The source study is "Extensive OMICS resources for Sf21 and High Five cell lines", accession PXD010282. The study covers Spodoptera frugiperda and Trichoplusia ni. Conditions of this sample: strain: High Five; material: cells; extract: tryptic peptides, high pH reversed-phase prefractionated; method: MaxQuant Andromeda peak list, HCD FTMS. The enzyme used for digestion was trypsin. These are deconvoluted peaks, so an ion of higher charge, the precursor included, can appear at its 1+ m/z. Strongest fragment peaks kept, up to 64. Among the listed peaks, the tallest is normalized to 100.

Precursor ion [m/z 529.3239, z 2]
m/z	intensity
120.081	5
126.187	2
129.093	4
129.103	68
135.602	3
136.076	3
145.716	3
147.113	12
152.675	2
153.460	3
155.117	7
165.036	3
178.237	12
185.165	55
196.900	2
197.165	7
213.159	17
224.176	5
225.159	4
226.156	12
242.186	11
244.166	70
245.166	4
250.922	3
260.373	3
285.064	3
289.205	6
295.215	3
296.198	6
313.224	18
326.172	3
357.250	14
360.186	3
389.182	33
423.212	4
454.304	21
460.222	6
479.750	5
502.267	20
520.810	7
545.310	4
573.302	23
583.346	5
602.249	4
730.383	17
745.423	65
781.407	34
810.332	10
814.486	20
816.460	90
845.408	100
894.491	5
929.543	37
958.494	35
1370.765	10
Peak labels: y1 (147.113); y2 (244.166); y3 (357.250); y6 (745.423); y7 (816.460); y8 (929.543); b2 (242.186); b3 (313.224); b7 (814.486); y1-18 (129.103); y2-18 (226.156); b2-18 (224.176); b2-17 (225.159); b3-18 (295.215); b3-17 (296.198); parent-17^2 (520.810); internal-PYQ (389.182); internal-APYQ (460.222); internal-PYQL (502.267); imm(Y) (136.076)
Putative IDs:
* KLAPYQLPK, very strong, 99%
Formula: C51H84N12O12; Precursor error: +0.1 ppm; Share of listed intensity explained: 54%; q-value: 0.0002